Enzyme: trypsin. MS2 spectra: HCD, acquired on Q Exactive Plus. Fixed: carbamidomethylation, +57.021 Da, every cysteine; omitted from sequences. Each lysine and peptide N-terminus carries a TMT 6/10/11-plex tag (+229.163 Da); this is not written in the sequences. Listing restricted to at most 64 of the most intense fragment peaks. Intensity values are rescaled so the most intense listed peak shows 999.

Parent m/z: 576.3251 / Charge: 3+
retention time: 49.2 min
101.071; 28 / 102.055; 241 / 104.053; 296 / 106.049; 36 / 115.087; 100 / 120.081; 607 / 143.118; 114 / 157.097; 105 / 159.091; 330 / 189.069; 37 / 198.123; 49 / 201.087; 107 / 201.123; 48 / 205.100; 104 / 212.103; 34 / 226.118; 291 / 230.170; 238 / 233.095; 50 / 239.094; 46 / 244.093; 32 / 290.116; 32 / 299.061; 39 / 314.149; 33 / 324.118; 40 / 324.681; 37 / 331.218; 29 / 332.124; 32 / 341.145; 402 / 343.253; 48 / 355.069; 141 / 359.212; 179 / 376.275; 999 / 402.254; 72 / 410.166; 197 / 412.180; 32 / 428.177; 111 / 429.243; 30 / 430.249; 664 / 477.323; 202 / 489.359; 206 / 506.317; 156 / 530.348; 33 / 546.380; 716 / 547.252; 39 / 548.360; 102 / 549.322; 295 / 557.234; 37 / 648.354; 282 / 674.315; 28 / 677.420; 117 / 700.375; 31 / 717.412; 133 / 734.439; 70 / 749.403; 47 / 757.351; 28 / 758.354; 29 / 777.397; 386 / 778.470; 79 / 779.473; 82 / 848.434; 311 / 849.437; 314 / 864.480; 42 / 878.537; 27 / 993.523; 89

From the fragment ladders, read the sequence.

The precursor, m/z 576.3251 with charge state 3+, has neutral mass 1725.953 Da.

y ions in order from the C-terminus, measured from water plus a proton (19.018):
y1 376.275: +357.257 = K(+229.16)
y2 477.323: +101.048 = T
y3 548.360: +71.037 = A
y4 734.439: +186.079 = W
Last y ion to whole peptide (MH+): 992.52 = a gap, left open

For the b series, read from the N-terminus and start from a proton (1.007):
b1 343.253: +342.246 = L/I with the terminal +229.16
b2 506.317: +163.064 = Y
b4 717.412: +211.095 = perhaps N + P (order unknown)
b5 864.480: +147.068 = F
b6 993.523: +129.043 = E

Partial sequence: LY<211.095>FEWATK. Mass does not tell L from I, so L stands for either.

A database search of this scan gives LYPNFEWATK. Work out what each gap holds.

PN weighs 211.096, for the gap of 211.095.
The peptide's calculated mass is 1725.950 Da.

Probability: 0.99
Matched peaks:
immonium E: 102.06
immonium F: 120.08
immonium W: 159.09
tag ion: 230.17
b1: 343.25
y4-NH3^2: 359.21
y1: 376.28
y2: 477.32
b2: 506.32
y3-H2O: 530.35
y3: 548.36
b4: 717.41
y4: 734.44
b5: 864.48
b6: 993.52
Another precursor seems to contribute: EAFAEAPQDSFVTMGIK, charge 4, m/z 575.56; its peaks: b2 430.25, y2 489.36, y3 546.38, b4 648.35, y4 677.42, b5 777.40, y5 778.47, b6 848.43